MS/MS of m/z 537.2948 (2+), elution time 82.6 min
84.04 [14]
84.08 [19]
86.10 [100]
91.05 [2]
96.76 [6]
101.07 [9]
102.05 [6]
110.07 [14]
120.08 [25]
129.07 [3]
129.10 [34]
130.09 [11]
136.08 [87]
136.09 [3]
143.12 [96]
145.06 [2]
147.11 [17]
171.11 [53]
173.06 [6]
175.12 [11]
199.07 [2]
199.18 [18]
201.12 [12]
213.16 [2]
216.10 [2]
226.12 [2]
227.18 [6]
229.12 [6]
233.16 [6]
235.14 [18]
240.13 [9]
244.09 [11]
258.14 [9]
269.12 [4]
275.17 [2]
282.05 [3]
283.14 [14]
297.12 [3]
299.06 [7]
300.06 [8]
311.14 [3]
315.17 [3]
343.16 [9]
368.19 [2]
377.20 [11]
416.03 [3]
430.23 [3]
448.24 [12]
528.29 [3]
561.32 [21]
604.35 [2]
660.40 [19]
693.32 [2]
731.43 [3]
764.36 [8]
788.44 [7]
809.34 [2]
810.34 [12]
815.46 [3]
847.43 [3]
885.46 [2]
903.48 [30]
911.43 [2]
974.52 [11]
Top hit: VAN[+0.9840]GAVLATEK
Posterior probability: 99%
Modifications: deamidation on N3; Monoisotopic mass: 1072.5764 Da; Precursor error: -1.3 ppm; Intensity explained: 63%; Order not shown by the fragments: T9-E10
Identified fragments:
84.04 [14] = Imm-E-H2O
84.08 [19] = Imm-K-NH3
86.10 [100] = Imm-L/I
91.05 [2] = none
96.76 [6] = none
101.07 [9] = internal-GA-CO
102.05 [6] = Imm-E
110.07 [14] = none
120.08 [25] = none
129.07 [3] = internal-GA
129.10 [34] = y(1)-H2O
130.09 [11] = y(1)-NH3
136.08 [87] = none
136.09 [3] = none
143.12 [96] = a(2)
145.06 [2] = internal-N[+0.9840]G-CO
147.11 [17] = y(1)
171.11 [53] = b(2)
173.06 [6] = internal-N[+0.9840]G
175.12 [11] = none
199.07 [2] = none
199.18 [18] = none
201.12 [12] = none
213.16 [2] = internal-VL
216.10 [2] = none
226.12 [2] = none
227.18 [6] = none
229.12 [6] = none
233.16 [6] = none
235.14 [18] = none
240.13 [9] = none
244.09 [11] = internal-AN[+0.9840]G
258.14 [9] = a(3)
269.12 [4] = none
275.17 [2] = none
282.05 [3] = none
283.14 [14] = none
297.12 [3] = none
299.06 [7] = none
300.06 [8] = none
311.14 [3] = none
315.17 [3] = a(4)
343.16 [9] = b(4)
368.19 [2] = none
377.20 [11] = y(3)
416.03 [3] = none
430.23 [3] = y(4)-H2O
448.24 [12] = y(4)
528.29 [3] = prec-H2O²⁺
561.32 [21] = y(5)
604.35 [2] = none
660.40 [19] = y(6)
693.32 [2] = none
731.43 [3] = y(7)
764.36 [8] = none
788.44 [7] = y(8)
809.34 [2] = none
810.34 [12] = none
815.46 [3] = none
847.43 [3] = none
885.46 [2] = y(9)-H2O
903.48 [30] = y(9)
911.43 [2] = none
974.52 [11] = y(10)

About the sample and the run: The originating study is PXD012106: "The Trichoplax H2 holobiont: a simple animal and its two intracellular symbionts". Species of origin: Trichoplax sp. H2. The sample: material: whole animals. Protease used: trypsin. Acquired on Q Exactive with HCD.